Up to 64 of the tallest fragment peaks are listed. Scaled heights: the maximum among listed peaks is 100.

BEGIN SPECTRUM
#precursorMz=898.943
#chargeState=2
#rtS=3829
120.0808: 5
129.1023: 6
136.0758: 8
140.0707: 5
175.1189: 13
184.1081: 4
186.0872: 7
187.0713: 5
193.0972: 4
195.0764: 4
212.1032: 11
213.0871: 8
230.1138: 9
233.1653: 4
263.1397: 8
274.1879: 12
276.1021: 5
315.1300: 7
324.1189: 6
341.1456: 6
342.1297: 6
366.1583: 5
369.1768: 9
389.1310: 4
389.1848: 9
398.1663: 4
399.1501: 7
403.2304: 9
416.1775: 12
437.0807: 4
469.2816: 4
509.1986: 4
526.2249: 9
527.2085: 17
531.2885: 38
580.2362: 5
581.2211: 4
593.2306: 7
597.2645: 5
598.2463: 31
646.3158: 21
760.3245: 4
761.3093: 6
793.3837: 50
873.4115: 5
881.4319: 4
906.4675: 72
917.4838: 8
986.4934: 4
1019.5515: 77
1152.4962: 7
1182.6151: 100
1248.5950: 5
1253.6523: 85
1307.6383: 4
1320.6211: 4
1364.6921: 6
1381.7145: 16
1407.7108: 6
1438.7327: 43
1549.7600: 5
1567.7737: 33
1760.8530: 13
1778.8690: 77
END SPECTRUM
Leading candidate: QTEGQAYLLFDQEVR
Conf.: confident
Calculated monoisotopic mass: 1795.8741 Da; Share of listed intensity explained: 77%; Bonds covered: 13 of 14; Residues whose order the peaks leave open: Q1-T2
What each peak is: imm. F (120.0808) | imm. Y (136.0758) | y_1 (175.1189) | internal GQ (186.0872) | internal EG (187.0713) | b_2-H2O (212.1032) | b_2-NH3 (213.0871) | b_2 (230.1138) | y_2 (274.1879) | internal EGQ (315.1300) | b_3-H2O (341.1456) | b_3-NH3 (342.1297) | b_4-H2O (398.1663) | b_4-NH3 (399.1501) | y_3 (403.2304) | b_4 (416.1775) | b_5-H2O (526.2249) | b_5-NH3 (527.2085) | y_4 (531.2885) | b_6-H2O (597.2645) | b_6-NH3 (598.2463) | y_5 (646.3158) | b_7-H2O (760.3245) | b_7-NH3 (761.3093) | y_6 (793.3837) | b_8-H2O (873.4115) | y_7 (906.4675) | b_9-H2O (986.4934) | y_8 (1019.5515) | y_9 (1182.6151) | b_11-H2O (1248.5950) | y_10 (1253.6523) | y_11-NH3 (1364.6921) | y_11 (1381.7145) | y_12 (1438.7327) | y_13-H2O (1549.7600) | y_13 (1567.7737)

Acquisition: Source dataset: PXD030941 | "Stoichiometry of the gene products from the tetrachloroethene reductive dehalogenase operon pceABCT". Proteolysis was carried out with trypsin. Mass spectrometer: Orbitrap Exploris 480.